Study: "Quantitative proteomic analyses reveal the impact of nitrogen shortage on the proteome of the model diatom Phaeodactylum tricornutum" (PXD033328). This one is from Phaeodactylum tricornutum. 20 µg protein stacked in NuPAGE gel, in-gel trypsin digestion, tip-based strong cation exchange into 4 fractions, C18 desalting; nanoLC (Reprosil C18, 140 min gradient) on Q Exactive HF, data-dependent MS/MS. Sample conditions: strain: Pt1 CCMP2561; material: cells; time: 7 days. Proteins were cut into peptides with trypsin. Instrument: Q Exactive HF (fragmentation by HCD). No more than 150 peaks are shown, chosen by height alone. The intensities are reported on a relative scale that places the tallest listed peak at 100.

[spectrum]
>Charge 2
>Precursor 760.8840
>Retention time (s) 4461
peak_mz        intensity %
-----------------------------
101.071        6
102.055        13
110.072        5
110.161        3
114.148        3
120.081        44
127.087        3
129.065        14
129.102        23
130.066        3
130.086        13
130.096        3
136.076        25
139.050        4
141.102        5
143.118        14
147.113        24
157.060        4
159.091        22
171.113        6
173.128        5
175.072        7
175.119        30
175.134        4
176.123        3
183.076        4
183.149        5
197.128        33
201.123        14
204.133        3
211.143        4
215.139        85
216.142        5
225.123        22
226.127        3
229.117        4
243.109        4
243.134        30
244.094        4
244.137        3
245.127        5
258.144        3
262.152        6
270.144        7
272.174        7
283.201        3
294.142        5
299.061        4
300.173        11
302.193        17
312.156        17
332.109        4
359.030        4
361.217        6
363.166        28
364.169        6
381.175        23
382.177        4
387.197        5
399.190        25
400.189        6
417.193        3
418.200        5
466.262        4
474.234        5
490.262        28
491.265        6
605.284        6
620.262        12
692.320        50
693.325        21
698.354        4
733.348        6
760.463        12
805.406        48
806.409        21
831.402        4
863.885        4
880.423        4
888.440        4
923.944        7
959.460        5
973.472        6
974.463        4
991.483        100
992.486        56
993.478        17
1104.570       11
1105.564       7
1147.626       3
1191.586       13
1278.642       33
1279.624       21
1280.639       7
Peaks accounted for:
991.483	y8
215.139	a2
992.486	y8 13C
692.320	y6
805.406	y7
1278.642	y11
175.119	y1
243.134	b2
490.262	y4
399.190	b4-H2O
159.091	immonium W
225.123	b2-H2O
806.409	y7 13C
693.325	y6 13C
312.156	b3-H2O
201.123	internal IS
1191.586	y10
102.055	a1
1104.570	y9
300.173	internal IW
1105.564	y9 13C
272.174	internal IW-CO
175.072	internal SS
262.152	y2
973.472	y8-H2O
400.189	b4-H2O 13C
605.284	y5
361.217	y3
491.265	y4 13C
245.127	y2-NH3
474.234	internal SSIW
216.142	a2 13C
173.128	internal IS-CO
332.109	internal SDE
229.117	internal EV
698.354	b6-H2O
157.060	internal SS-H2O
974.463	y8-NH3
244.137	b2 13C
226.127	b2-H2O 13C
417.193	b4
176.123	y1 13C
Proposed peptide: EISSIWLSDEVSR 99%
PTMs: none
Chemical formula: C66H105N17O24
Monoisotopic mass: 1519.7518 Da
Explained intensity: 61%
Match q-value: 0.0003
Protein: phosphoenolpyruvate carboxylase (ptpepc2, F1SXA2)
Order taken from the database: E1-I2